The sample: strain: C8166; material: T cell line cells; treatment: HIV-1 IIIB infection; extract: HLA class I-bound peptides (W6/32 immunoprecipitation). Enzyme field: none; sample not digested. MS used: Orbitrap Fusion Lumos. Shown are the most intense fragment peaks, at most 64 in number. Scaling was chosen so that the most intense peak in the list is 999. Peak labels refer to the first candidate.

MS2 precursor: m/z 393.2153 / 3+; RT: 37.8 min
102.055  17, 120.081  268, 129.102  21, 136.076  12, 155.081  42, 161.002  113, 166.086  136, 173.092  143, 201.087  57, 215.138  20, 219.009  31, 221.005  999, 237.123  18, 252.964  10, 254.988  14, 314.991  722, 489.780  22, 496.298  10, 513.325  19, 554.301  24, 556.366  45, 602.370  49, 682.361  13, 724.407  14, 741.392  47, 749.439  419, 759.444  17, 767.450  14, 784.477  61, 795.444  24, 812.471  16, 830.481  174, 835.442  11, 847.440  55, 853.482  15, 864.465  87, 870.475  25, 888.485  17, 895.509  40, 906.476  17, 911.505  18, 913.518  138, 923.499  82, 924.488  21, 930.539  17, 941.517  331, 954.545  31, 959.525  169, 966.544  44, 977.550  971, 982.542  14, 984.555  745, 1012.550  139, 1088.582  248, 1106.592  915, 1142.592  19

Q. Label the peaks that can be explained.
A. [(166.086, "y1"), (237.123, "y2"), (749.439, "y6"), (864.465, "y7"), (977.550, "y8"), (1106.592, "y9"), (201.087, "b2"), (741.392, "b6"), (941.517, "b8"), (1012.550, "b9"), (847.440, "y7-NH3"), (1088.582, "y9-H2O"), (923.499, "b8-H2O"), (924.488, "b8-NH3"), (173.092, "a2"), (913.518, "a8"), (984.555, "a9"), (513.325, "internal RRIS"), (102.055, "imm E"), (120.081, "imm F")]

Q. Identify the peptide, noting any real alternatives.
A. AEIDRRISAF (0.99)

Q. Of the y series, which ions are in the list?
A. y1, y2, y6, y7, y8 and y9.

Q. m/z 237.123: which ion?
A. The peak at m/z 237.123 belongs to y2, i.e. the last 2 residues (AF), charge 1+.

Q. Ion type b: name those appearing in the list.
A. b2, b6, b8 and b9.